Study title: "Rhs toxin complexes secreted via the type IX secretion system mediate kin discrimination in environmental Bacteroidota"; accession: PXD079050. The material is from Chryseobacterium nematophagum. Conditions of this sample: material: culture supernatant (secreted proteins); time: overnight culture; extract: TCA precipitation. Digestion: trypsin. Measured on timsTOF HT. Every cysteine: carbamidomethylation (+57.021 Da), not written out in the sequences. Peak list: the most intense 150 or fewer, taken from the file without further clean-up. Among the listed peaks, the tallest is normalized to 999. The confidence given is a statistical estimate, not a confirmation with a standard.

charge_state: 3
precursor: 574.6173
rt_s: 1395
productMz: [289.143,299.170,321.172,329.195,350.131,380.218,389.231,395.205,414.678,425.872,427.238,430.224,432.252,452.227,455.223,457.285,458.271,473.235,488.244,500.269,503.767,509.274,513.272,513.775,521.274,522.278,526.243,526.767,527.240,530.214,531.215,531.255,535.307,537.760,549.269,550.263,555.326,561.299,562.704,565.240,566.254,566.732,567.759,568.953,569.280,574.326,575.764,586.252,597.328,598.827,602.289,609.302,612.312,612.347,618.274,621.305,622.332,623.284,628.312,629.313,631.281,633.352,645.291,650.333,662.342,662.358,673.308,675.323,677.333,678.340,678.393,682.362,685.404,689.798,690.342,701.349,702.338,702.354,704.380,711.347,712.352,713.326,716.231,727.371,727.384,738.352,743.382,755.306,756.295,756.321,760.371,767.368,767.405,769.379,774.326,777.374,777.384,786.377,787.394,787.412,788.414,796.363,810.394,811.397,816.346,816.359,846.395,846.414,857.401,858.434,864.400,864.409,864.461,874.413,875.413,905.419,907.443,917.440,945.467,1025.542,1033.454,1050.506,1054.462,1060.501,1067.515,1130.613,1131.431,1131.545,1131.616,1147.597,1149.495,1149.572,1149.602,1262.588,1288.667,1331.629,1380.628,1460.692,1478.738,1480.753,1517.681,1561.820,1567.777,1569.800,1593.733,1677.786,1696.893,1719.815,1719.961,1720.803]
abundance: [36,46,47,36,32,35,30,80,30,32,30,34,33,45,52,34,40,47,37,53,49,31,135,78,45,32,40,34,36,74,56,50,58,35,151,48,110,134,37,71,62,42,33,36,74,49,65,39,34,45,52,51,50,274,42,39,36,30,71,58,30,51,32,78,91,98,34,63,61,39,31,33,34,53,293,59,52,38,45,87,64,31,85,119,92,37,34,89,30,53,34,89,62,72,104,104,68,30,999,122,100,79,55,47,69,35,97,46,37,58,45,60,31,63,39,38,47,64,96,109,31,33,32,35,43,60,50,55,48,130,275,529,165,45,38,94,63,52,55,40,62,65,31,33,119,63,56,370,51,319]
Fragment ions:
432.252,y3
561.299,y4
690.342,y5
787.394,y6
858.434,y7
945.467,y8
473.235,y8++
1060.501,y9
1331.629,y12
1478.738,y13
1593.733,y14
549.269,b5
662.358,b6
777.374,b7
864.409,b8
673.308,y5-NH3
769.379,y6-H2O
1460.692,y13-H2O
531.255,b5-H2O
846.395,b8-H2O
917.440,b9-H2O
521.274,a5
522.278,a5 iso1
Sequences that fit:
1. KDFSAIDSAPEEKER, probability 99%
Modified residues: none
Intensity explained: 25%
Bond coverage: 11 of 14
From protein: Elongation factor Tu (tuf, A0A3M7TJ53)
Position in protein: 45-59
Neutral mass: 1720.830 Da
Order not fixed by the main ion series: S4-A5, K13-R15